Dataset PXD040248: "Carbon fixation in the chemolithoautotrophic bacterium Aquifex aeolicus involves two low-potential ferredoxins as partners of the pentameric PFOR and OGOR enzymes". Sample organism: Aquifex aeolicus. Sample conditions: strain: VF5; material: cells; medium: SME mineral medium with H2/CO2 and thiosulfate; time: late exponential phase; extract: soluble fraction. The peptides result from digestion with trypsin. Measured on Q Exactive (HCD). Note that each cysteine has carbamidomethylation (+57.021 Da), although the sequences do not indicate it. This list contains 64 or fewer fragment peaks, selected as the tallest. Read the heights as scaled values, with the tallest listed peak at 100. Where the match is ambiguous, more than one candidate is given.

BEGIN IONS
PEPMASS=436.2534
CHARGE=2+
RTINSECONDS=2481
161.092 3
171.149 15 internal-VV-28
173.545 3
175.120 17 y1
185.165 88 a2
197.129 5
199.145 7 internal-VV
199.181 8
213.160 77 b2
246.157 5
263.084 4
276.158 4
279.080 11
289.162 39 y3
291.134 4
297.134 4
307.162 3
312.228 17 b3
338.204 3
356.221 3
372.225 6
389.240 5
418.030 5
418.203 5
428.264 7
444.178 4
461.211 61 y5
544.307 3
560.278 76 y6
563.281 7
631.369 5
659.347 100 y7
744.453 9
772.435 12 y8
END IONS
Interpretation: VLVVGN[Deamidated]GGR 98%
Modified residues: deamidation on N6 | Chemical formula: C37H66N12O12 | Precursor mass error: -0.1 ppm | Explained intensity: 82% | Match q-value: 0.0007 | Source protein: Phosphoribosylamine--glycine ligase (purD, O66949) | Protein positions: 3-11 | Protein's organism: Aquifex aeolicus | Measured neutral mass: 870.492 Da